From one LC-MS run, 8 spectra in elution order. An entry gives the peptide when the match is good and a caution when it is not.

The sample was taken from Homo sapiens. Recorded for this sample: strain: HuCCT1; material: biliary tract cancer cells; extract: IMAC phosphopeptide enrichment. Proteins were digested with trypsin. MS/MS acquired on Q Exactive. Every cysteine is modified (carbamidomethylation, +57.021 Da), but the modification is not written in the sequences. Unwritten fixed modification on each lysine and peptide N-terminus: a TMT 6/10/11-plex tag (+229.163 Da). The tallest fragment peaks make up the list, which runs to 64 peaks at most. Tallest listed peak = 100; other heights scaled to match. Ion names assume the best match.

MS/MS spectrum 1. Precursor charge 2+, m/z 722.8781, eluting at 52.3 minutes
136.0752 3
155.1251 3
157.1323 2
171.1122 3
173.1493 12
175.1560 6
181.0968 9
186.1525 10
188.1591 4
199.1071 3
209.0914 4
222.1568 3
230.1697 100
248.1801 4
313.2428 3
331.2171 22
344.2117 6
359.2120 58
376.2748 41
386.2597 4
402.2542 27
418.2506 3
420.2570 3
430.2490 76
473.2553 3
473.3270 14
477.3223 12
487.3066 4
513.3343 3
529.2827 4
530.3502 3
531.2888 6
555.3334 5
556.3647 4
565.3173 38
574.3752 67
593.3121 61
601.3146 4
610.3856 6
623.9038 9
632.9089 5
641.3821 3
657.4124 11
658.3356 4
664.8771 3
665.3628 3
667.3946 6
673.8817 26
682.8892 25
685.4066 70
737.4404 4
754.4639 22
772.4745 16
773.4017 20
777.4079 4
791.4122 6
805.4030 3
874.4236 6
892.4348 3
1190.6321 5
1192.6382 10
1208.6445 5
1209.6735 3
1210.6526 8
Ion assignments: y1 +K = 376.2748, y2 +T = 477.3223, y3 +P = 574.3752, b1 +E = 359.2120, b2 +A = 430.2490, b3 +Y = 593.3121, y3-18 = 556.3647, y4-98 = 657.4124, y5-98 = 754.4639, b5-98 = 773.4017, a1 = 331.2171, a2 = 402.2542, a3 = 565.3173, precursor-98^2+ = 673.8817, int PT-28 = 171.1122, int PT-18 = 181.0968, int PT = 199.1071, immonium Y = 136.0752, cleaved tag = 230.1697
Top hit: EAYPT(+79.97)PTK
Posterior probability: 0.99

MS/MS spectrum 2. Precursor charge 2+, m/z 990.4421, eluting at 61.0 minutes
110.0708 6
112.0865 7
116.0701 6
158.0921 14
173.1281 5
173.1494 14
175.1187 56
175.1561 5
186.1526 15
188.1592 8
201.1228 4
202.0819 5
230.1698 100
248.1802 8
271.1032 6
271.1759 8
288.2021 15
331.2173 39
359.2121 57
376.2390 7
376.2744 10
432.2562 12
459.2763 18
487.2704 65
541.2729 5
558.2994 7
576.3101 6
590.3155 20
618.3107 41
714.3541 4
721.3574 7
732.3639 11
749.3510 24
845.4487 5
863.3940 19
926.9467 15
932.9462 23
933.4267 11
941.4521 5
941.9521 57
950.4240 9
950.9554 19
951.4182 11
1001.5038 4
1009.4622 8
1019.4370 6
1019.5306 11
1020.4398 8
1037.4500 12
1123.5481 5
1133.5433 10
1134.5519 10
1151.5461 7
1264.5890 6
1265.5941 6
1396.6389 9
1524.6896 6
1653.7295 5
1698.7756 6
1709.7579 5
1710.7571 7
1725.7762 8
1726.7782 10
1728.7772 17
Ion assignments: y1 +R = 175.1187, y2 +L = 288.2021, y4 +GS = 432.2562, y6 +GS = 576.3101, b1 +E = 359.2121, b2 +Q = 487.2704, b3 +M = 618.3107, b4 +M = 749.3510, b5 +N = 863.3940, b6 +S = 950.4240, b7 +S = 1037.4500, y1-17 = 158.0921, y2-17 = 271.1759, y6-18 = 558.2994, y8-98 = 732.3639, y9-98 = 845.4487, y12-98 = 1133.5433, y13-98 = 1264.5890, b7-17 = 1020.4398, a1 = 331.2173, a2 = 459.2763, a3 = 590.3155, a4 = 721.3574, a7 = 1009.4622, precursor-98^2+ = 941.4521, int SI-28 = 173.1281, int SI = 201.1228, int NS = 202.0819, immonium R-17 = 112.0865, cleaved tag = 230.1698, y12-98 13C = 1134.5519, y13-98 13C = 1265.5941
Top hit: EQMMNSSISS(+79.97)GSGSLR
Posterior probability: 0.40
Alternatives: EQMMNSSIS(+79.97)SGSGSLR 0.35; EQMMNSSISSGS(+79.97)GSLR 0.20
Too few site-determining ions to place the modification firmly.

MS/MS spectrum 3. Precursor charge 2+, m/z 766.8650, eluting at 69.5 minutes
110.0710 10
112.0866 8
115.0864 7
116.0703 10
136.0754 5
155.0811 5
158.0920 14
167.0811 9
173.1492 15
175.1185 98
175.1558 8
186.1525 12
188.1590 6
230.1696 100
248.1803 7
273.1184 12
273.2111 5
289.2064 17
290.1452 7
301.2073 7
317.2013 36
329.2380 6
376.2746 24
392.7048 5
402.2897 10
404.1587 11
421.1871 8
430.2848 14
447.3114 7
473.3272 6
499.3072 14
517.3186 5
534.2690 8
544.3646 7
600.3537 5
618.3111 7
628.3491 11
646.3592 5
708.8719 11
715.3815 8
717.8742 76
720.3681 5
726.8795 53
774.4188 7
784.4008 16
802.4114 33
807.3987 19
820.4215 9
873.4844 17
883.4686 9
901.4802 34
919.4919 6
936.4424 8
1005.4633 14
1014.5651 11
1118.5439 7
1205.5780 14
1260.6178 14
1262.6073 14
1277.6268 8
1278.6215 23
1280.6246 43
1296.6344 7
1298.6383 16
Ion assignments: y1 +R = 175.1185, y2 +D = 290.1452, y3 +M = 421.1871, y4 +I = 534.2690, y6 +SV = 720.3681, y7 +S = 807.3987, y8 +E = 936.4424, b1 +S = 317.2013, b2 +L = 430.2848, y1-17 = 158.0920, y2-17 = 273.1184, y3-17 = 404.1587, y9-98 = 1005.4633, y10-98 = 1118.5439, b3-98 = 499.3072, b4-98 = 628.3491, b5-98 = 715.3815, b6-98 = 802.4114, b7-98 = 901.4802, b8-98 = 1014.5651, a1 = 289.2064, a2 = 402.2897, precursor-98^2+ = 717.8742, immonium R-17 = 112.0866, cleaved tag = 230.1696
Top hit: SLS(+79.97)ESSVIMDR
Posterior probability: 0.75
Alternatives: SLSES(+79.97)SVIMDR 0.20
Too few site-determining ions to place the modification firmly.

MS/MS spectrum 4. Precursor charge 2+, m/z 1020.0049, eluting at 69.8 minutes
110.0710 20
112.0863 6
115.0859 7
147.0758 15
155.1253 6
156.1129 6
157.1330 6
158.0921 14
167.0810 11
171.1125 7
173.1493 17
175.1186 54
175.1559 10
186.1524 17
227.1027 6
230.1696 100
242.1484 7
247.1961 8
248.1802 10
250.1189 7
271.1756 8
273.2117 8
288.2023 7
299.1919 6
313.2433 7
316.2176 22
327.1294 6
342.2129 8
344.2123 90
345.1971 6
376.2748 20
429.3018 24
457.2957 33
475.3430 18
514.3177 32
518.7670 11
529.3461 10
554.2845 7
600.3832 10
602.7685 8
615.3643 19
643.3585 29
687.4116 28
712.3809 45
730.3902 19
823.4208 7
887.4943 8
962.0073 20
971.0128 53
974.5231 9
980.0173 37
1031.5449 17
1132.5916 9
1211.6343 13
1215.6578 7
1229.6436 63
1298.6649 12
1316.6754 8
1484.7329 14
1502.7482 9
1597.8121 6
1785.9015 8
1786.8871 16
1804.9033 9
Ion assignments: y1 +R = 175.1186, y2 +L = 288.2023, y5 +GIA = 529.3461, y6 +A = 600.3832, y7 +S = 687.4116, y9 +AE = 887.4943, y10 +S = 974.5231, y11 +G = 1031.5449, y12 +T = 1132.5916, y13 +P = 1229.6436, b1 +N = 344.2123, b2 +L = 457.2957, b3 +G = 514.3177, b4 +E = 643.3585, y1-17 = 158.0921, y2-17 = 271.1756, y3-17 = 342.2129, y13-18 = 1211.6343, y14-98 = 1298.6649, y16-98 = 1484.7329, y17-98 = 1597.8121, b5-98 = 712.3809, a1 = 316.2176, a2 = 429.3018, a4 = 615.3643, precursor-98^2+ = 971.0128, int LG = 171.1125, int AGI = 242.1484, immonium R-17 = 112.0863, cleaved tag = 230.1696
Top hit: NLGES(+79.97)PTGSAESAGIALR
Posterior probability: 0.98

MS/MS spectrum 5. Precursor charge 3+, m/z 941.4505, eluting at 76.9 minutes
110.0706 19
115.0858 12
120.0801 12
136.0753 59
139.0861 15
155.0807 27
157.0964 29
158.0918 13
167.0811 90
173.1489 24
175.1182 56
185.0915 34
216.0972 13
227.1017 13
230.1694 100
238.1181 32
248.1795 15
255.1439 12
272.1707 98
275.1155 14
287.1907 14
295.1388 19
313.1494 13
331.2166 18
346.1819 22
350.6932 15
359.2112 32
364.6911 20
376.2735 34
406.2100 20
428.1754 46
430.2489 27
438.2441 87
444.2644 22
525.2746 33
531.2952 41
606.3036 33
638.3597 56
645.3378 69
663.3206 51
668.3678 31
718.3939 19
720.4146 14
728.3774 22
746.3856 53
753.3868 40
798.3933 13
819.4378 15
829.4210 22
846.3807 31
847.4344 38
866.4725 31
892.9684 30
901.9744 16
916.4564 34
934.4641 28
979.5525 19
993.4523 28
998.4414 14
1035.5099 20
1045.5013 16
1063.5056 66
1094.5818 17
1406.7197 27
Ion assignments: y1 +R = 175.1182, y2 +P = 272.1707, b1 +E = 359.2112, b2 +A = 430.2489, b3 +T = 531.2952, b4 +N = 645.3378, b5 +T = 746.3856, b6 +T = 847.4344, b7 +S = 934.4641, b8 +E = 1063.5056, y1-17 = 158.0918, y2-17 = 255.1439, y4-98 = 438.2441, y5-98 = 525.2746, y6-98 = 638.3597, y7-98 = 753.3868, y8-98 = 866.4725, y9-98 = 979.5525, y10-98 = 1094.5818, y13-98 = 1406.7197, b5-18 = 728.3774, b6-18 = 829.4210, b7-18 = 916.4564, b8-18 = 1045.5013, a1 = 331.2166, a5 = 718.3939, a6 = 819.4378, a8 = 1035.5099, int PS-28 = 157.0964, int PS-18 = 167.0811, int PS = 185.0915, int TN = 216.0972, int EP = 227.1017, int PSQ-18 = 295.1388, int PSQ = 313.1494, int PSQD = 428.1754, cleaved tag = 230.1694
Top hit: EATNTTSEPSAPSQDLLDLSPS(+79.97)PR
Posterior probability: 0.95

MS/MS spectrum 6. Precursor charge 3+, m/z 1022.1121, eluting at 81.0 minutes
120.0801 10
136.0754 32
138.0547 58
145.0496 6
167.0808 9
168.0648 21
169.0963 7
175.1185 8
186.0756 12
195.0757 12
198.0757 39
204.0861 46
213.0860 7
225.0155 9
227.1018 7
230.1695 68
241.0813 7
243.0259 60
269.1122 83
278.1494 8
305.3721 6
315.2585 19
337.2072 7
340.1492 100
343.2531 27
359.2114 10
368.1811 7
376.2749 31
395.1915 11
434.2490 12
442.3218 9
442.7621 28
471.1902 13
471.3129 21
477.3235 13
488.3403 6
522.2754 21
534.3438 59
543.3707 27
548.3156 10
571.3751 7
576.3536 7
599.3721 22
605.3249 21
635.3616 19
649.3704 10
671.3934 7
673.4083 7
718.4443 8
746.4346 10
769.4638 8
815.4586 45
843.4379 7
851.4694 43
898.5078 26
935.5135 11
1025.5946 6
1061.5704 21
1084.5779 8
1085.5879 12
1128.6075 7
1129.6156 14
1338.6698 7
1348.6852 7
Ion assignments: y1 +K = 376.2749, y2 +T = 477.3235, y3 +G = 534.3438, b1 +L = 343.2531, b2 +Q = 471.3129, b3 +Q = 599.3721, b4 +F = 746.4346, b5-98 = 815.4586, b7-98 = 1025.5946, a1 = 315.2585, a3 = 571.3751, a4 = 718.4443, immonium F = 120.0801, immonium Y = 136.0754, cleaved tag = 230.1695
Top hit: LQQFS(+79.97)PLS(+79.97)DYEGQEEEM(+15.99)NGTK
Posterior probability: 0.55
Alternatives: LQQFS(+79.97)PLSDY(+79.97)EGQEEEM(+15.99)NGTK 0.35
Too few site-determining ions to place the modification firmly.

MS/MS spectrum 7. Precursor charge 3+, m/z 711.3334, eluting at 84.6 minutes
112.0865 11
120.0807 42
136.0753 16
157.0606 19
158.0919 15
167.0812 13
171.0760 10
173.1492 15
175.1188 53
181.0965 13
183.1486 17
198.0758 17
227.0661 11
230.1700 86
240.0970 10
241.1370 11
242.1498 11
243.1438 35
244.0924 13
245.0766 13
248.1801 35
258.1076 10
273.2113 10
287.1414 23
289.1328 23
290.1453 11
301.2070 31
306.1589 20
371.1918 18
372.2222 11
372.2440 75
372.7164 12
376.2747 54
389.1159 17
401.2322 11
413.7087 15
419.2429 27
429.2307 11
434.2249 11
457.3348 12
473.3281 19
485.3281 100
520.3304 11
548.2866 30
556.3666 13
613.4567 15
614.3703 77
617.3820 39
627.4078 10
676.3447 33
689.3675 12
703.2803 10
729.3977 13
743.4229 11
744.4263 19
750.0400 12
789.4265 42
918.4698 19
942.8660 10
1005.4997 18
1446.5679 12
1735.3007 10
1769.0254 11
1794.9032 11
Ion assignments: y1 +R = 175.1188, y2 +M = 306.1589, y3 +I = 419.2429, y4 +E = 548.2866, y5 +Q = 676.3447, y6 +L = 789.4265, y7 +E = 918.4698, y8 +S = 1005.4997, b1 +A = 301.2070, b2 +A = 372.2440, b3 +L = 485.3281, b4 +E = 614.3703, b5 +D = 729.3977, y1-17 = 158.0919, y2-17 = 289.1328, y3-18 = 401.2322, a1 = 273.2113, a3 = 457.3348, int ED-18 = 227.0661, int QE-18 = 240.0970, int LQ = 242.1498, int ED = 245.0766, int QE = 258.1076, int ELQ = 371.1918, immonium R-17 = 112.0865, cleaved tag = 230.1700
Top hit: AALEDS(+79.97)SGSSELQEIMR
Posterior probability: 0.50
Alternatives: AALEDSS(+79.97)GSSELQEIMR 0.25; AALEDSSGS(+79.97)SELQEIMR 0.20
Too few site-determining ions to place the modification firmly.

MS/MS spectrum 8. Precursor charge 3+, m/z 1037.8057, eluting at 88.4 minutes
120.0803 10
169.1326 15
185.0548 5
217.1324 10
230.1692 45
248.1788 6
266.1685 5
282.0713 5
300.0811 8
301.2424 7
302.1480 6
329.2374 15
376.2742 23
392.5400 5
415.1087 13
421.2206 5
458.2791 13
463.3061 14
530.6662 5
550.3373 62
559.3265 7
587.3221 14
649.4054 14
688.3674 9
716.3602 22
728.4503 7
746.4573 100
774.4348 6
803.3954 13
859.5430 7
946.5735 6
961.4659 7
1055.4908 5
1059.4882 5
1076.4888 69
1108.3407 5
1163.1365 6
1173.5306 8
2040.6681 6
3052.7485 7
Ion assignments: y1 +K = 376.2742, y2 +S = 463.3061, y3 +S = 550.3373, y4 +V = 649.4054, y5 +P = 746.4573, y6 +L = 859.5430, y7 +S = 946.5735, b1 +V = 329.2374, b2 +E = 458.2791, b3 +E = 587.3221, b4 +E = 716.3602, b5 +S = 803.3954, b7 +TG = 961.4659, b8 +D = 1076.4888, y5-18 = 728.4503, y18-98^2+ = 1055.4908, a1 = 301.2424, a3 = 559.3265, a4 = 688.3674, int PFG = 302.1480, immonium F = 120.0803, cleaved tag = 230.1692
Top hit: VEEESTGDPFGFDS(+79.97)DDESLPVSSK
Posterior probability: 0.95